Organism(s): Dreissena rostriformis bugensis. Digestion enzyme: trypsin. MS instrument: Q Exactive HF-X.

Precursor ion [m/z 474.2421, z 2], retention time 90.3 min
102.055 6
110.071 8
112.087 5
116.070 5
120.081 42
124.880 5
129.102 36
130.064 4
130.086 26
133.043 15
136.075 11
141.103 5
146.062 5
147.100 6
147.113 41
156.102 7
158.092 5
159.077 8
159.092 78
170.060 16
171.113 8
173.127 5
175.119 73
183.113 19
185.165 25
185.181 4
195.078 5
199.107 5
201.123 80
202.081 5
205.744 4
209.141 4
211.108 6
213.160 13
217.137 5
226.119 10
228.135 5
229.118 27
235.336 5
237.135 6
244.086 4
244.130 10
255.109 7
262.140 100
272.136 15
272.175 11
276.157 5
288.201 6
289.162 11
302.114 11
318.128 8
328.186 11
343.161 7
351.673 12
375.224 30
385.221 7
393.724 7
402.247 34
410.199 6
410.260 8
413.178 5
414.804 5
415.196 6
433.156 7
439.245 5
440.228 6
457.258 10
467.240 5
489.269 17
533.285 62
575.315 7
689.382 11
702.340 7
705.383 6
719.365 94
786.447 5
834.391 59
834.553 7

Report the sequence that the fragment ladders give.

The 2+ precursor ion, m/z 474.2421, has neutral mass 946.470 Da.

We read the y series from the C-terminus, starting from water plus a proton (19.018):
y1 175.119: +156.101 = R
y2 289.162: +114.043 = N
y3 402.247: +113.085 = L/I
y4 533.285: +131.038 = M
y5 719.365: +186.080 = W
y6 834.391: +115.026 = D
Intact peptide (MH+) less the final y ion: 113.09 = L/I

The b series is read from the N-terminus and starts from a proton (1.007):
b2 229.118: +228.111 = a gap (could be D + L/I, or E + V, or M + P, in either order)
b3 415.196: +186.078 = W

The matching peptide is IDWMINR; 946.469 Da is its calculated mass. The ladders do not distinguish L from I.

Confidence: near certain, 99%
Peak annotations: [(175.119, "y1"), (289.162, "y2"), (402.247, "y3"), (533.285, "y4"), (719.365, "y5"), (834.391, "y6"), (229.118, "b2"), (415.196, "b3"), (158.092, "y1-NH3"), (272.136, "y2-NH3"), (385.221, "y3-NH3"), (702.340, "y5-NH3"), (351.673, "y5-NH3++"), (211.108, "b2-H2O"), (201.123, "a2"), (228.135, "IN internal"), (302.114, "DW internal"), (318.128, "WM internal"), (433.156, "DWM internal"), (112.087, "Imm-R-NH3"), (159.092, "Imm-W")]